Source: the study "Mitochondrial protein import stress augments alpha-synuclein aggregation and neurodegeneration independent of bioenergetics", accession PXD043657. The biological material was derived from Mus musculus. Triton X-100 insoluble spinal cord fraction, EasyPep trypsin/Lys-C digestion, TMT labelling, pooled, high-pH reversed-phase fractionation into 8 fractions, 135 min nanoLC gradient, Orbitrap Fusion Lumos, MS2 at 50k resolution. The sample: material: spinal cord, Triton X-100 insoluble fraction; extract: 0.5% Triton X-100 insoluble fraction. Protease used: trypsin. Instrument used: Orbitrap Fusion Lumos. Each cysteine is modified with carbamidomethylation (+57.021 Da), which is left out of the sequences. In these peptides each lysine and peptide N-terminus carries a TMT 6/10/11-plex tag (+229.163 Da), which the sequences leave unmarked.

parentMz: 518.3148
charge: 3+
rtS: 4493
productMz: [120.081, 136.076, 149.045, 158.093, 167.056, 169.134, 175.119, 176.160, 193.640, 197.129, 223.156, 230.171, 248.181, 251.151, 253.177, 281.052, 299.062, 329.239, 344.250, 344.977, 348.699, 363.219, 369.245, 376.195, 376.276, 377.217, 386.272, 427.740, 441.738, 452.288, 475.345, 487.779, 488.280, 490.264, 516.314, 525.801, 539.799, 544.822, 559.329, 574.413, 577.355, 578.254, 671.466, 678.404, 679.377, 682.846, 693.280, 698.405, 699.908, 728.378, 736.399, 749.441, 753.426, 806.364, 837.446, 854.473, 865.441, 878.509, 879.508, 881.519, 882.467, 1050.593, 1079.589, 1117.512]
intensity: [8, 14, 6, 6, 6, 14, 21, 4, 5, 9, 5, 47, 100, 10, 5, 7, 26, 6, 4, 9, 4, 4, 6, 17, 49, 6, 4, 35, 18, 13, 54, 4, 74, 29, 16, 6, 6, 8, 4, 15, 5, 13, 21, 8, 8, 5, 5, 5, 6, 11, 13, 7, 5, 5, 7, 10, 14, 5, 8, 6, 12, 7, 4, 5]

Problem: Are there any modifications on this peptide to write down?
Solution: No.

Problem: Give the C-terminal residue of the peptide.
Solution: Residue: lysine (K).

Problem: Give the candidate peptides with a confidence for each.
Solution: RFYGEPVVK
Probability correct: 0.99
Lower-ranked matches: n/a

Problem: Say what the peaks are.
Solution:
mz,ion
120.081,Imm-F
136.076,Imm-Y
193.640,b1^2
230.171,whole tag
376.276,y1
377.217,b4^2
386.272,b1
441.738,b5^2
475.345,y2
490.264,b6^2
516.314,b2-17
539.799,b7^2
574.413,y3
671.466,y4
679.377,b3-17
736.399,b4-17
753.426,b4
854.473,a5
865.441,b5-17
882.467,b5

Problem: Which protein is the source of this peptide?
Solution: Saccharopine dehydrogenase-like oxidoreductase (Sccpdh, Q8R127), residues 103 to 111.

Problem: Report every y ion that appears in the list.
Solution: y1, y2, y3 and y4.

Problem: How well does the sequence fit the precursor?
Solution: The expected m/z is 518.3132, making the error +3.0 ppm.